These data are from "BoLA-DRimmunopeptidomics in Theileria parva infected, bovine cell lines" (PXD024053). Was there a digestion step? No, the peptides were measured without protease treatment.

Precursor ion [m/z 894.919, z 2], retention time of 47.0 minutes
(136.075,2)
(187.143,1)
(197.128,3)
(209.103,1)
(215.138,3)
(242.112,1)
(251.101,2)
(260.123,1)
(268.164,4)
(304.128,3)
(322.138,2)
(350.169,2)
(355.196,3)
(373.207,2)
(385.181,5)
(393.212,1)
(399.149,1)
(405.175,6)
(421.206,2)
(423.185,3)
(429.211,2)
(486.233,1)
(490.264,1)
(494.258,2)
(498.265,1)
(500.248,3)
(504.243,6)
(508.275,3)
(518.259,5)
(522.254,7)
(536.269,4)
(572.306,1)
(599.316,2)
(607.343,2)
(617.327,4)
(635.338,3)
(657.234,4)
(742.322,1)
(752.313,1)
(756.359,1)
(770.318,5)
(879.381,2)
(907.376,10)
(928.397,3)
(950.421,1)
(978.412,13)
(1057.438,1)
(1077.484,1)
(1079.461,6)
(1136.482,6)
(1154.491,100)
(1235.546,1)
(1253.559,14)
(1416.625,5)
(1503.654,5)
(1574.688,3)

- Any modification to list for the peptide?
  No, nothing to report.

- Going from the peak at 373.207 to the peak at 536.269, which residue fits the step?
  The gap equals 163.062 and corresponds to tyrosine (Y), which has a residue mass of 163.063.

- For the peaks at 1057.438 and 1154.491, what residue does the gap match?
  Measured gap 97.053 versus residue mass 97.053: a match to proline (P).

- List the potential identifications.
  ITASYVPEGDEEIHATG [99%]

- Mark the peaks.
  y11	1154.491
y12	1253.559
y11-H2O	1136.482
y13	1416.625
b5-H2O	518.259
y4	385.181
y14	1503.654
b6-H2O	617.327
b5	536.269
b3-H2O	268.164
PEGDEE internal	657.234
a5	508.275
y9	928.397
TASY internal	423.185
b6	635.338
y15	1574.688
b2-H2O	197.128
ASY-H2O internal	304.128
b4-H2O	355.196
b2	215.138
b4	373.207
ASYV internal	421.206
ASY internal	322.138
a6	607.343
SYV internal	350.169
SY internal	251.101
imm(Y)	136.075
TAS-H2O internal	242.112
a2	187.143
y10	1057.438
y5	498.265
HA internal	209.103
PEGD internal	399.149
TAS internal	260.123
y12-H2O	1235.546

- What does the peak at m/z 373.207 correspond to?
  m/z 373.207 is identified as b4, representing the first 4 residues (ITAS), charge 1+.

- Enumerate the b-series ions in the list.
  b2, b4, b5 and b6.

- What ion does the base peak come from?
  The identity of the m/z 1154.491 peak is y11: the last 11 residues (PEGDEEIHATG), charge 1+.

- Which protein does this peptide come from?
  Aminopeptidase (NPEPPS, E1BP91), residues 105 to 121.